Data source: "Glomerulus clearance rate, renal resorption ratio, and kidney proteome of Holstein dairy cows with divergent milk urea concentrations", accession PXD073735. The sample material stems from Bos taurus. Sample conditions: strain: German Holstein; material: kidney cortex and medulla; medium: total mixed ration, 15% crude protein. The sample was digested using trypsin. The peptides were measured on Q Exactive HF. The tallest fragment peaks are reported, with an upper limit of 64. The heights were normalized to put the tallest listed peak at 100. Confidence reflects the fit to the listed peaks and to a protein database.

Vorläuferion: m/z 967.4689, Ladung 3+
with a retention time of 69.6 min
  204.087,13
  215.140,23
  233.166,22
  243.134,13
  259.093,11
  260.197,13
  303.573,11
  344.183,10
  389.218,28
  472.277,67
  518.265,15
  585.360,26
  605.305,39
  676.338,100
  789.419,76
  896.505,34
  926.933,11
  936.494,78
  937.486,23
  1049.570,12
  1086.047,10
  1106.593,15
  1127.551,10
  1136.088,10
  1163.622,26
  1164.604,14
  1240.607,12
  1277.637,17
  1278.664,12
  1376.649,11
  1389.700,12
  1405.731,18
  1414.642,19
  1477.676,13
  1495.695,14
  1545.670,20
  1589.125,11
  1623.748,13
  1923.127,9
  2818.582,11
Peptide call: ELEEETGLHTGWIQNGGLFIASSQQR 0.90
Chemical formula: C126H194N36O43 | Monoisotopic mass: 2899.4100 Da | Error: -8.7 ppm | Intensity explained: 57% | Bond coverage: 12 of 25 | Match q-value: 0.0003 | Order taken from the database: E1-L2, T6-I13, S23-R26
Fragment ions:
  204.087,13 (n/a)
  215.140,23 (a2)
  233.166,22 (n/a)
  243.134,13 (b2)
  259.093,11 (int EE)
  260.197,13 (n/a)
  303.573,11 (n/a)
  344.183,10 (a3)
  389.218,28 (n/a)
  472.277,67 (n/a)
  518.265,15 (y4)
  585.360,26 (n/a)
  605.305,39 (y5)
  676.338,100 (y6)
  789.419,76 (y7)
  896.505,34 (n/a)
  926.933,11 (n/a)
  936.494,78 (y8)
  937.486,23 (n/a)
  1049.570,12 (y9)
  1086.047,10 (n/a)
  1106.593,15 (y10)
  1127.551,10 (y21-NH3++)
  1136.088,10 (y21++)
  1163.622,26 (y11)
  1164.604,14 (n/a)
  1240.607,12 (n/a)
  1277.637,17 (y12)
  1278.664,12 (n/a)
  1376.649,11 (n/a)
  1389.700,12 (n/a)
  1405.731,18 (y13)
  1414.642,19 (n/a)
  1477.676,13 (b13-H2O)
  1495.695,14 (b13)
  1545.670,20 (n/a)
  1589.125,11 (n/a)
  1623.748,13 (b14)
  1923.127,9 (n/a)
  2818.582,11 (n/a)